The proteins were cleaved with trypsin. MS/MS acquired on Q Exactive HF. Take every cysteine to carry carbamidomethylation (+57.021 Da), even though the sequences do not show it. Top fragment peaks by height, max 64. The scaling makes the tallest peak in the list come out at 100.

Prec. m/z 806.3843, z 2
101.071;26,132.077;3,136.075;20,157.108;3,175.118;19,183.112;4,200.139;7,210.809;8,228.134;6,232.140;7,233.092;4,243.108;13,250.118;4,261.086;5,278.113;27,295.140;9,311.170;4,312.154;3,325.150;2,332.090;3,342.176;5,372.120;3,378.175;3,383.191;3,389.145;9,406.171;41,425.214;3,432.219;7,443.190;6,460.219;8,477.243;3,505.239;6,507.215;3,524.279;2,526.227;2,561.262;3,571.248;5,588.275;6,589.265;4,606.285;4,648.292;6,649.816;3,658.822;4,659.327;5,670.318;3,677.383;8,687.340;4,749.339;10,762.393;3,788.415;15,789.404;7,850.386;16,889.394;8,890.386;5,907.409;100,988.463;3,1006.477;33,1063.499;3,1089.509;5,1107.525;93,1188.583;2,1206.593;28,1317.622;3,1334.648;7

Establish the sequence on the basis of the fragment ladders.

Precursor at m/z 806.3843 and 2+, hence neutral mass 1610.754 Da.

y ions: C-terminus first, starting mass water plus a proton (19.018):
y1 175.118: +156.100 = R
y3 432.219: +257.101 = a gap, perhaps A + W, or C(+57.02) + P, or E + Q
y4 561.262: +129.043 = E
y5 648.292: +87.030 = S
y6 749.339: +101.047 = T
y7 850.386: +101.047 = T
y8 907.409: +57.023 = G
y9 1006.477: +99.068 = V
y10 1107.525: +101.048 = T
y11 1206.593: +99.068 = V
y12 1334.648: +128.055 = Q
What remains between the final y ion and the whole peptide (MH+)? 277.11 = a gap, perhaps N + Y

Series: b; read from: N-terminus; start: a proton (1.007):
b2 278.113: +277.106 = a gap, perhaps N + Y
b3 406.171: +128.058 = Q
b4 505.239: +99.068 = V
b5 606.285: +101.046 = T

From these steps alone: [277.106]QVTVGTTSE[257.101]R.

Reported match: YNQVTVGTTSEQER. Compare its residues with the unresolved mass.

277.106 Da is YN, whose residues add up to 277.106.
257.101 Da is QE, whose residues add up to 257.101.
Its calculated mass is 1610.754 Da, and the precursor gives 1610.754.

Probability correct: 0.99
Labelled peaks: y8 (907.409) | y10 (1107.525) | b3 (406.171) | y9 (1006.477) | y11 (1206.593) | b2 (278.113) | imm Q (101.071) | imm Y (136.075) | y1 (175.118) | y7 (850.386) | NQ internal (243.108) | y6 (749.339) | b3-NH3 (389.145) | y8-H2O (889.394) | y12 (1334.648) | QV-CO internal (200.139) | y3 (432.219) | y5 (648.292) | QV internal (228.134) | b5-H2O (588.275) | b4 (505.239) | NQV internal (342.176) | y12-H2O++ M+1 (659.327) | y10-H2O (1089.509) | y8-NH3 (890.386) | b2-NH3 (261.086) | y12-H2O++ (658.822) | b5-NH3 (589.265) | a2 (250.118) | b6-H2O (687.340) | b5 (606.285) | a3 (378.175) | y12-NH3 (1317.622) | a4 (477.243) | y9-H2O (988.463) | y1-H2O (157.108) | y4 (561.262) | y11-H2O (1188.583)